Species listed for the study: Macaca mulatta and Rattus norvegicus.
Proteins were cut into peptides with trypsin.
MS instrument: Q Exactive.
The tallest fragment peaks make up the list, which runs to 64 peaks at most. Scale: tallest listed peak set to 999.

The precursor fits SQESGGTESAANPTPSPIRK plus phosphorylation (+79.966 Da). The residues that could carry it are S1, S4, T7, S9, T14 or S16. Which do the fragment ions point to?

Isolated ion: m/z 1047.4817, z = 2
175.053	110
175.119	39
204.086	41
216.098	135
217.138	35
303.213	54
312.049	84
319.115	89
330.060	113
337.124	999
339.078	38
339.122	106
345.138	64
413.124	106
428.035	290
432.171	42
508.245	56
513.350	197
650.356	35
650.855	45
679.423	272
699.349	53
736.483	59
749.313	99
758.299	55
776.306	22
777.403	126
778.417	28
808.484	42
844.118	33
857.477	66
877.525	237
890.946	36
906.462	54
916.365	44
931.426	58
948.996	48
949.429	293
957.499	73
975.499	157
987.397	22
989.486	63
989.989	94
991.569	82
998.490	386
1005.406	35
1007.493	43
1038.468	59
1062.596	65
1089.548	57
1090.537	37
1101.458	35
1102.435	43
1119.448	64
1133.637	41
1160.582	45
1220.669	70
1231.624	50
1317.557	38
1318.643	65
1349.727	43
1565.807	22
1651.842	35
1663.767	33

The site of modification is S16; the peptide is SQESGGTESAANPTPS[Phospho]PIRK. A modification at S16 accounts for y6 at 777.403 and b14 at 1317.557, whereas one at T14 does not. Supporting ion data: y6 at 777.403, y8 at 975.499 and b12 at 1119.448. Fit: S16, not S9. Fits S16, not T7: y6 at 777.403, y8 at 975.499 and y12 at 1318.643.

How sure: 0.99
Annotated peaks:
- 216.098: b2
- 303.213: y2
- 345.138: b3
- 432.171: b4
- 513.350: y4
- 679.423: y6-H3PO4
- 758.299: b8-H2O
- 776.306: b8
- 777.403: y6
- 877.525: y8-H3PO4
- 890.946: y18-H3PO4²⁺
- 916.365: b10-H2O
- 931.426: y18-NH3²⁺
- 957.499: y8-H2O
- 975.499: y8
- 987.397: b11-H2O
- 991.569: y9-H3PO4
- 998.490: precursor-H3PO4²⁺
- 1005.406: b11
- 1038.468: precursor-H2O²⁺
- 1062.596: y10-H3PO4
- 1089.548: y9
- 1101.458: b12-H2O
- 1102.435: b12-NH3
- 1119.448: b12
- 1133.637: y11-H3PO4
- 1160.582: y10
- 1220.669: y12-H3PO4
- 1231.624: y11
- 1317.557: b14
- 1318.643: y12
- 1349.727: y13-H3PO4
- 1651.842: y17-H3PO4